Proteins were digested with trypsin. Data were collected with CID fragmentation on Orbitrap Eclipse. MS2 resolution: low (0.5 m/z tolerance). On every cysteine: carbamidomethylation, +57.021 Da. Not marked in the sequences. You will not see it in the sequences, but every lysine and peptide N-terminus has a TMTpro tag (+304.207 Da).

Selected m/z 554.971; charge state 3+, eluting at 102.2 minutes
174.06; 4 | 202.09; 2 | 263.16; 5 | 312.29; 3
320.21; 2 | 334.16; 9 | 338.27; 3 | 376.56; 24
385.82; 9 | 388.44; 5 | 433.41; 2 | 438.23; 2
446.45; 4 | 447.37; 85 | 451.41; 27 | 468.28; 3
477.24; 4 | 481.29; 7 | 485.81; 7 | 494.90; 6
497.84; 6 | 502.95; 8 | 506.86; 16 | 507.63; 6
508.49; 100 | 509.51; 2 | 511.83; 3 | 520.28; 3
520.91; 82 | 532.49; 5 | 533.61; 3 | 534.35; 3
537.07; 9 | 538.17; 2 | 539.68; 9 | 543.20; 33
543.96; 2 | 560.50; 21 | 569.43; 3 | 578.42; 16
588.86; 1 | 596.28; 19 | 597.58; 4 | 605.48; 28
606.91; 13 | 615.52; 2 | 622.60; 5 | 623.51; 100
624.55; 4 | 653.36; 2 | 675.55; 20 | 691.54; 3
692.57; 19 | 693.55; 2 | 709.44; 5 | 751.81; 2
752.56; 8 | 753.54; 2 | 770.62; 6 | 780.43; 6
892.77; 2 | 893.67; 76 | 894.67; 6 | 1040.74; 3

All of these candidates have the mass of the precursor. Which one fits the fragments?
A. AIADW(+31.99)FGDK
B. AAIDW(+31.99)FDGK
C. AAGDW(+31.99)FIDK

Option B. b and y ions matched in the spectrum: 11 for A, 13 for B and 3 for C.

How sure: 0.90
Peak identities: y1 (451.41), y2 (508.49), y3 (623.51), y3²⁺ (312.29), y4 (770.62), y4²⁺ (385.82), y5²⁺ (494.90), b3 (560.50), b4 (675.55), b4²⁺ (338.27), b5 (893.67), b6 (1040.74), b6²⁺ (520.91), b7²⁺ (578.42), b8²⁺ (606.91), y1-H2O (433.41), y3-H2O (605.48), y4-H2O (752.56), b7-H2O²⁺ (569.43), a3 (532.49), b2 or b5²⁺ (447.37), y2+i (509.51), y3+i (624.55), y4-H2O+i (753.54), b5+i (894.67)